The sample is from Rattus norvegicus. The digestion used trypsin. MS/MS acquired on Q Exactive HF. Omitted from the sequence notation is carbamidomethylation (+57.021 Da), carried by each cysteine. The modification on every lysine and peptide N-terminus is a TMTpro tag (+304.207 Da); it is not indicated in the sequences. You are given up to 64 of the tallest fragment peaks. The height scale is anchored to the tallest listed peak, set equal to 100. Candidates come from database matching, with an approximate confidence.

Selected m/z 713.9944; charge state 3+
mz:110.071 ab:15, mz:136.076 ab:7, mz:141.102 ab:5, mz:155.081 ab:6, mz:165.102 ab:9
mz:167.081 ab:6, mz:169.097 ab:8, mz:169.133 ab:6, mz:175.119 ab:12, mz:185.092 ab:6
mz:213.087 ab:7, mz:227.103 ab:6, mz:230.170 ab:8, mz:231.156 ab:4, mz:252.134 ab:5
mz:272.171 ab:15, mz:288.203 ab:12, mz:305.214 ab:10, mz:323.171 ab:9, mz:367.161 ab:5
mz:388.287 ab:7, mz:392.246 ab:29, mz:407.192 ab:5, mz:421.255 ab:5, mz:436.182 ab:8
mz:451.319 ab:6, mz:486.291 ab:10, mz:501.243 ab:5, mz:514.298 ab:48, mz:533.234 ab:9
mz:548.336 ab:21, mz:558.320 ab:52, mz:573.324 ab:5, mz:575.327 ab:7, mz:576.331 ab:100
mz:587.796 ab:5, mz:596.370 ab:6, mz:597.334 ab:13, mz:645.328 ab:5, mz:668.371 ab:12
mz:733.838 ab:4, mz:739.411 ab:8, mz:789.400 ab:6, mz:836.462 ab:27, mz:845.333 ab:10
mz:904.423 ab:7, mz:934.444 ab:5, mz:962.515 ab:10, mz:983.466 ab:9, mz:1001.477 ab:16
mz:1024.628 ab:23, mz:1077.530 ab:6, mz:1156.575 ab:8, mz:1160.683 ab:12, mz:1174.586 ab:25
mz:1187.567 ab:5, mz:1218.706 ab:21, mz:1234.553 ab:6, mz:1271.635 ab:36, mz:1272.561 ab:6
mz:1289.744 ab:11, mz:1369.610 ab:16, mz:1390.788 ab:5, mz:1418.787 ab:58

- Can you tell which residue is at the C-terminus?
  Arginine [R].

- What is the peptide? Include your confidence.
    SPSPPPDGS(ph)PAAT(ph)PEIR: 0.99

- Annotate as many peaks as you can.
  [(141.102, "internal PA-CO"), (167.081, "internal PS-H2O"), (169.097, "internal PA"), (175.119, "y1"), (185.092, "internal PS"), (213.087, "internal PD"), (227.103, "internal PE"), (288.203, "y2"), (305.214, "intact tag"), (367.161, "internal PPDG"), (392.246, "b1"), (407.192, "internal PPPD"), (514.298, "y4"), (548.336, "a3"), (558.320, "b3-H2O"), (576.331, "b3"), (597.334, "y5-H3PO4"), (668.371, "y6-H3PO4"), (733.838, "y14-H3PO4^2"), (739.411, "y7-H3PO4"), (836.462, "y8-H3PO4"), (934.444, "y8"), (1272.561, "y12-H3PO4"), (1369.610, "y13-H3PO4")]

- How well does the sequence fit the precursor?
  The calculated m/z comes out at 713.9943, for an error of +0.1 ppm.

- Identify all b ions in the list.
  b1 and b3.

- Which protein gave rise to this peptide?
  Myc box-dependent-interacting protein 1 (Bin1, O08839), residues 296 to 312.